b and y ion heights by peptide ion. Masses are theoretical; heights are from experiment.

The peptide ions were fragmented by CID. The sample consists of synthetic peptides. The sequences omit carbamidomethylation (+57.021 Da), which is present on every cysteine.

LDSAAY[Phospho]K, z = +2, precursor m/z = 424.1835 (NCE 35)
147.113/0.060 (y(1))
229.118/0.480 (b(2))
310.128/0.040 (y(5)++)
316.150/0.090 (b(3))
367.641/0.050 (y(6)++)
387.187/0.050 (b(4))
390.142/0.080 (y(2))
458.225/0.030 (b(5))
461.180/0.270 (y(3))
532.217/0.170 (y(4))
619.249/1.000 (y(5))
701.254/0.100 (b(6))
734.276/0.140 (y(6))

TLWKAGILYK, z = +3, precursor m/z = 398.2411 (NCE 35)
215.139/0.160 (b(2))
423.260/0.020 (y(3))
489.792/1.000 (y(8)++)
546.334/0.030 (y(9)++)
664.403/0.020 (y(6))

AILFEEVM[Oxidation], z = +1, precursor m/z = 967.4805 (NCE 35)
298.213/0.020 (b(3))
394.164/0.040 (y(3))
445.281/0.020 (b(4))
523.207/0.060 (y(4))
574.324/0.130 (b(5))
670.275/0.140 (y(5))
703.366/0.430 (b(6))
783.359/0.200 (y(6))
802.435/1.000 (b(7))

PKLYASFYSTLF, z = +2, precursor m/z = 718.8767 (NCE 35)
226.155/0.125 (b(2))
279.170/0.292 (y(2))
339.239/0.167 (b(3))
380.218/0.083 (y(3))
467.250/0.208 (y(4))
485.755/0.167 (b(8)++)
502.302/0.375 (b(4))
529.271/0.125 (b(9)++)
573.340/0.875 (b(5))
579.795/0.208 (b(10)++)
630.313/0.583 (y(5))
636.337/1.000 (b(11)++)
660.372/0.833 (b(6))
670.350/0.125 (y(11)++)
777.382/0.167 (y(6))
807.440/0.542 (b(7))
864.414/0.208 (y(7))
935.451/0.125 (y(8))
970.503/0.625 (b(8))
1057.535/0.292 (b(9))
1098.514/0.083 (y(9))
1158.583/0.458 (b(10))
1211.598/0.125 (y(10))
1271.667/0.250 (b(11))

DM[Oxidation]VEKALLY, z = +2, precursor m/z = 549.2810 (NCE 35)
182.081/0.400 (y(1))
263.070/0.140 (b(2))
295.165/0.270 (y(2))
362.138/0.070 (b(3))
402.202/0.080 (b(7)++)
408.249/0.020 (y(3))
458.744/0.500 (b(8)++)
479.286/0.030 (y(4))
491.181/0.080 (b(4))
491.768/0.030 (y(8)++)
607.381/0.050 (y(5))
619.276/0.030 (b(5))
690.313/0.070 (b(6))
736.424/0.150 (y(6))
803.397/0.540 (b(7))
835.492/0.230 (y(7))
916.481/1.000 (b(8))

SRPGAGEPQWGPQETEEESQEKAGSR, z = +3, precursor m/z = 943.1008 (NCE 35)
319.172/0.110 (y(3))
328.162/0.010 (b(7)++)
390.210/0.230 (y(4))
398.215/0.020 (b(4))
431.723/0.090 (y(8)++)
440.717/0.020 (b(9)++)
469.252/0.080 (b(5))
496.244/0.060 (y(9)++)
518.305/0.290 (y(5))
526.273/0.080 (b(6))
533.757/0.030 (b(10)++)
560.765/0.080 (y(10)++)
562.268/0.120 (b(11)++)
610.794/0.030 (b(12)++)
625.286/0.040 (y(11)++)
647.347/0.220 (y(6))
655.316/0.880 (b(7))
674.823/0.070 (b(13)++)
675.810/0.200 (y(12)++)
739.345/0.150 (b(14)++)
740.332/0.120 (y(13)++)
752.369/0.040 (b(8))
775.406/0.180 (y(7))
789.868/0.080 (b(15)++)
804.361/0.030 (y(14)++)
852.887/0.430 (y(15)++)
854.390/0.100 (b(16)++)
862.438/0.660 (y(8))
880.427/0.680 (b(9))
881.398/1.000 (y(16)++)
918.911/0.070 (b(17)++)
974.438/0.410 (y(17)++)
983.432/0.110 (b(18)++)
991.480/0.380 (y(9))
1026.948/0.060 (b(19)++)
1038.467/0.250 (y(18)++)
1066.506/0.730 (b(10))
1086.993/1.000 (y(19)++)
1090.978/0.040 (b(20)++)
1120.523/0.420 (y(10))
1123.528/0.750 (b(11))
1151.515/0.040 (y(20)++)
1155.499/0.200 (b(21)++)
1180.025/0.060 (y(21)++)
1215.544/0.040 (y(22)++)
1219.546/0.070 (b(22)++)
1220.581/0.060 (b(12))
1244.055/0.040 (y(23)++)
1249.566/0.300 (y(11))
1255.065/0.270 (b(23)++)
1283.576/0.170 (b(24)++)
1292.581/0.790 (y(24)++)
1327.092/0.060 (b(25)++)
1348.639/0.110 (b(13))
1350.613/0.400 (y(12))
1477.682/0.140 (b(14))
1479.656/0.240 (y(13))
1578.729/0.040 (b(15))
1607.714/0.030 (y(14))
1704.767/0.110 (y(15))
1707.772/0.070 (b(16))
1761.789/0.160 (y(16))
1836.815/0.060 (b(17))
1947.868/0.020 (y(17))
1965.857/0.050 (b(18))

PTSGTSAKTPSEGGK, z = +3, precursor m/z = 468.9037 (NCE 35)
147.113/0.010 (y(1))
199.108/0.100 (b(2))
261.156/0.070 (y(3))
287.645/0.070 (y(6)++)
338.169/0.100 (y(7)++)
390.198/0.020 (y(4))
402.217/0.060 (y(8)++)
416.214/0.110 (b(9)++)
437.735/0.020 (y(9)++)
444.209/0.300 (b(5))
477.230/0.040 (y(5))
481.251/0.050 (y(10)++)
531.241/0.040 (b(6))
560.286/0.180 (y(12)++)
572.778/0.040 (b(12)++)
574.283/0.430 (y(6))
601.288/0.020 (b(13)++)
602.278/0.060 (b(7))
603.802/0.830 (y(13)++)
629.799/0.060 (b(14)++)
654.326/1.000 (y(14)++)
675.331/0.210 (y(7))
730.373/0.150 (b(8))
803.426/0.030 (y(8))
831.421/0.020 (b(9))

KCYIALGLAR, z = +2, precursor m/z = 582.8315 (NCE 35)
175.119/0.040 (y(1))
246.156/0.020 (y(2))
289.133/0.090 (b(2))
359.240/0.030 (y(3))
416.262/0.180 (y(4))
452.196/0.050 (b(3))
518.784/0.150 (y(9)++)
529.346/0.160 (y(5))
565.280/0.250 (b(4))
600.383/0.350 (y(6))
636.317/0.060 (b(5))
713.467/0.290 (y(7))
749.401/0.060 (b(6))
876.530/0.620 (y(8))
919.507/0.020 (b(8))
990.544/0.040 (b(9))
1036.561/1.000 (y(9))

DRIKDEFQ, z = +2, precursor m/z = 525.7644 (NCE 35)
272.135/0.090 (b(2))
294.145/0.210 (y(2))
314.674/0.040 (b(5)++)
379.196/0.030 (b(6)++)
385.219/0.100 (b(3))
423.187/0.060 (y(3))
452.730/0.290 (b(7)++)
468.251/1.000 (y(7)++)
513.314/0.240 (b(4))
538.214/0.010 (y(4))
628.341/0.420 (b(5))
666.309/0.050 (y(5))
757.384/0.290 (b(6))
779.393/0.080 (y(6))
904.452/0.650 (b(7))

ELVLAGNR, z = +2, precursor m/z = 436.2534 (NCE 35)
175.119/0.010 (y(1))
243.134/0.110 (b(2))
265.656/0.020 (y(5)++)
289.162/0.030 (y(2))
315.190/0.070 (y(6)++)
342.202/0.140 (b(3))
346.183/1.000 (y(3))
417.220/0.650 (y(4))
455.286/0.060 (b(4))
526.324/0.120 (b(5))
530.305/0.490 (y(5))
629.373/0.190 (y(6))

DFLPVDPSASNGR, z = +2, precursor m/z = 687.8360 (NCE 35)
263.103/0.110 (b(2))
376.187/0.110 (b(3))
402.186/0.010 (y(8)++)
433.215/0.020 (y(4))
473.239/0.010 (b(4))
500.246/1.000 (y(10)++)
556.788/0.220 (y(11)++)
572.308/0.080 (b(5))
591.284/0.030 (y(6))
630.323/0.010 (y(12)++)
784.388/0.010 (b(7))
803.364/0.170 (y(8))
902.433/0.030 (y(9))
942.457/0.010 (b(9))
999.485/0.600 (y(10))
1112.569/0.010 (y(11))

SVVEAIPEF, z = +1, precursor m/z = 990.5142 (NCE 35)
392.182/0.120 (y(3))
415.219/0.020 (b(4))
486.256/0.270 (b(5))
505.266/0.040 (y(4))
599.340/1.000 (b(6))
696.393/0.010 (b(7))
825.435/0.060 (b(8))

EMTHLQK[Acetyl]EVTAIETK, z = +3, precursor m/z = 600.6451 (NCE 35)
248.160/0.040 (y(2))
331.690/0.050 (y(6)++)
362.138/0.010 (b(3))
370.673/0.010 (b(6)++)
377.203/0.070 (y(3))
381.224/0.030 (y(7)++)
455.726/0.080 (b(7)++)
490.287/0.280 (y(4))
499.197/0.020 (b(4))
520.247/0.270 (b(8)++)
530.798/0.140 (y(9)++)
561.324/0.700 (y(5))
569.782/0.580 (b(9)++)
612.281/0.030 (b(5))
620.306/0.110 (b(10)++)
651.369/0.010 (y(11)++)
655.824/0.060 (b(11)++)
662.372/1.000 (y(6))
712.366/0.070 (b(12)++)
740.340/0.050 (b(6))
761.440/0.240 (y(7))
770.422/0.050 (y(13)++)
776.887/0.060 (b(13)++)
827.411/0.030 (b(14)++)
835.943/0.050 (y(14)++)
890.483/0.130 (y(8))
910.445/0.010 (b(7))
1039.488/0.040 (b(8))
1060.589/0.020 (y(9))
1138.556/0.010 (b(9))